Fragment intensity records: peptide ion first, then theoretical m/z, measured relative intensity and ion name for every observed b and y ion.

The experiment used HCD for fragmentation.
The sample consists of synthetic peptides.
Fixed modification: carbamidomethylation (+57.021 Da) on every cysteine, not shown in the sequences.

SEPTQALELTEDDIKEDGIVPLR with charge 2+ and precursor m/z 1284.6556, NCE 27
385.256; I=57 [y3]
484.324; I=14 [y4]
614.278; I=14 [b6]
654.430; I=57 [y6]
727.362; I=14 [b7]
856.405; I=14 [b8]
898.499; I=14 [y8]
1026.594; I=14 [y9]
1139.678; I=14 [y10]
1176.618; I=100 [y21 2+]
1254.705; I=14 [y11]
1599.822; I=29 [y14]
1712.906; I=14 [y15]
1841.949; I=14 [y16]

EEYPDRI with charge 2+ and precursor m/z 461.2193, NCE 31
250.645; I=26 [y4 2+]
259.092; I=12 [b2]
288.203; I=13 [y2]
332.177; I=3 [y5 2+]
403.230; I=12 [y3]
500.283; I=100 [y4]
663.346; I=29 [y5]
792.389; I=3 [y6]

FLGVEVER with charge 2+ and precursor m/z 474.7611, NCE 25
175.119; I=2 [y1]
261.160; I=19 [b2]
318.181; I=6 [b3]
401.227; I=3 [y7 2+]
403.230; I=4 [y3]
532.273; I=14 [y4]
631.341; I=5 [y5]
688.362; I=100 [y6]
801.446; I=8 [y7]